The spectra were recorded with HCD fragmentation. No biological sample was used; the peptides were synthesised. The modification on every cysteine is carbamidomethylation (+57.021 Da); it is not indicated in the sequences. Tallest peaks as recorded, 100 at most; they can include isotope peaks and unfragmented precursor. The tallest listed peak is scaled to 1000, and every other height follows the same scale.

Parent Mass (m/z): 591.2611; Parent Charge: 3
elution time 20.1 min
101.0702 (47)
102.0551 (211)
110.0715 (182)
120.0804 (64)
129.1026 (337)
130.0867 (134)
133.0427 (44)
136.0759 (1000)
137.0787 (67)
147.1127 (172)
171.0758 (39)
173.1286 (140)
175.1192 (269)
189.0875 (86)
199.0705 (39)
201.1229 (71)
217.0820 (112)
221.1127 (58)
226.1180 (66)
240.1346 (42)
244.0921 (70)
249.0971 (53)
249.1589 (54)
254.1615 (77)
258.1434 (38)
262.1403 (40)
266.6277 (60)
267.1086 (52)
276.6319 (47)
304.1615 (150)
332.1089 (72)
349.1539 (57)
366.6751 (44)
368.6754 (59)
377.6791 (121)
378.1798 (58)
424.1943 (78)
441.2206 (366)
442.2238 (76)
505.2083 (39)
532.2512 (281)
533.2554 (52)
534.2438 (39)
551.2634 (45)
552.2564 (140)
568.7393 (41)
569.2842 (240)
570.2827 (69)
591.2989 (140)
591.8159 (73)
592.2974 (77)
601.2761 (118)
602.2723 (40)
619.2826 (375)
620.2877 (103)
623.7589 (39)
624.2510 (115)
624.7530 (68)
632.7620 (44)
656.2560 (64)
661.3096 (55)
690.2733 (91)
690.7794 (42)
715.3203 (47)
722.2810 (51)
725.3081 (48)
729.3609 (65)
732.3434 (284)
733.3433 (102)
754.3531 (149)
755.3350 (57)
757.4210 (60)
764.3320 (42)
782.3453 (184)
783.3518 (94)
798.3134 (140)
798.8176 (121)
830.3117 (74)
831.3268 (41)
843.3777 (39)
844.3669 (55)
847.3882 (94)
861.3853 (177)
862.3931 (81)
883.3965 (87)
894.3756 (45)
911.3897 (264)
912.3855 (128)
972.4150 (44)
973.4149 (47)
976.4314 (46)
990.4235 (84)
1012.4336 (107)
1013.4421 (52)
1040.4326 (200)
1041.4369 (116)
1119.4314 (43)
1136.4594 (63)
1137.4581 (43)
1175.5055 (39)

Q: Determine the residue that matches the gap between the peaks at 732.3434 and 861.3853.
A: The residue matching the gap of 129.0419 is glutamate (E), residue mass 129.0426.

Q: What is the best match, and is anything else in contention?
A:
1) PRYDSYEEYQHER [very strong, 99%]

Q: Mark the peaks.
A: y1 175.1192; y2 304.1615; y3 441.2206; y3++ 221.1127; y4 569.2842; y5 732.3434; y5++ 366.6751; y6 861.3853; y7 990.4235; b2 254.1615; b4 532.2512; b4++ 266.6277; b5 619.2826; b6 782.3453; b7 911.3897; b8 1040.4326; y3-NH3 424.1943; y4-H2O 551.2634; y4-NH3 552.2564; y4-NH3++ 276.6319; y5-NH3 715.3203; y6-H2O 843.3777; y6-NH3 844.3669; y7-H2O 972.4150; y8-NH3 1136.4594; y8-NH3++ 568.7393; b5-H2O 601.2761; b6-H2O 764.3320; a6 754.3531; a7 883.3965; a8 1012.4336; HE-H2O internal 249.0971; HE internal 267.1086; Q immonium 101.0702; E immonium 102.0551; H immonium 110.0715; Y immonium 136.0759; Y immonium iso1 137.0787; y3 iso1 442.2238; b4 iso1 533.2554; y4 iso1 570.2827; b5 iso1 620.2877; y5 iso1 733.3433; b6 iso1 783.3518; y6 iso1 862.3931; b7 iso1 912.3855; y7-H2O iso1 973.4149; a8 iso1 1013.4421; b8 iso1 1041.4369; y8-NH3 iso1 1137.4581

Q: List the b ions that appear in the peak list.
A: b2, b4, b5, b6, b7 and b8.